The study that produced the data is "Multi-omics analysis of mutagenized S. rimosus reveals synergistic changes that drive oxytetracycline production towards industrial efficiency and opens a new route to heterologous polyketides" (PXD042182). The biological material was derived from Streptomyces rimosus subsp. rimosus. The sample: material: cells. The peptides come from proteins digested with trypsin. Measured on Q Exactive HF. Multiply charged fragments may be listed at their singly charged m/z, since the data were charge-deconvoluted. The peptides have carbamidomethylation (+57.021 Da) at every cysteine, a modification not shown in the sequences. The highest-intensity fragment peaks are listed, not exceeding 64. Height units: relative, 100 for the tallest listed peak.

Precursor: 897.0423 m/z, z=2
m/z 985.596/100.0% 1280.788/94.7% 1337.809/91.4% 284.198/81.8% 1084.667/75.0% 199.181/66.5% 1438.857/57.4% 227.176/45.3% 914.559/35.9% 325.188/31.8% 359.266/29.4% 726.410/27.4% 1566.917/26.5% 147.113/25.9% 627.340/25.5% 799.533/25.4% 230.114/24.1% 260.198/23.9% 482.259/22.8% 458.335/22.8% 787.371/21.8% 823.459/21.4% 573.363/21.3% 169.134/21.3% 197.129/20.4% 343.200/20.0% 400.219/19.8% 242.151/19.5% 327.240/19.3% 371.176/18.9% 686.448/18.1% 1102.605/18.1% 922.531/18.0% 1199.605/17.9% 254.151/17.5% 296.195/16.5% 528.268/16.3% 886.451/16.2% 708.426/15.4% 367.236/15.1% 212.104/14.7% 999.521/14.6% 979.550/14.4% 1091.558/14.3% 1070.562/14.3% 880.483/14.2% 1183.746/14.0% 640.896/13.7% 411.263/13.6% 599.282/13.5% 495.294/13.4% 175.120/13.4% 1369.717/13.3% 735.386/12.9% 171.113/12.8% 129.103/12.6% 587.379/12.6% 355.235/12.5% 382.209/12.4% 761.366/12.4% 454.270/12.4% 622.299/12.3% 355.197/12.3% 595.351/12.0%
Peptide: LLGATGPVVADLLDVVIK
Assignment confidence: 99%
Mods: none
Formula: C83H145N19O24
Calculated monoisotopic mass: 1792.0710 Da
Mass error: -0.5 ppm
Explained intensity: 70%
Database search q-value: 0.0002
Organism: Streptomyces rimosus
Precursor neutral mass: 1792.070 Da
Peak annotations: 147.113 y1, 260.198 y2, 359.266 y3, 458.335 y4, 573.363 y5, 686.448 y6, 799.533 y7, 914.559 y8, 985.596 y9, 1084.667 y10, 1280.788 y12, 640.896 y12++, 1337.809 y13, 1438.857 y14, 1566.917 y16, 227.176 b2, 284.198 b3, 355.235 b4, 129.103 y1-H2O, 495.294 b6-H2O, 199.181 a2, 327.240 a4, 169.134 int(PV-CO), 171.113 int(LG), 197.129 int(PV), 212.104 int(GAT-H2O), 230.114 int(GAT), 242.151 int(LGA), 254.151 int(GPV), 296.195 int(PVV), 343.200 int(LGAT), 355.197 int(TGPV), 367.236 int(PVVA), 482.259 int(PVVAD), 595.351 int(PVVADL)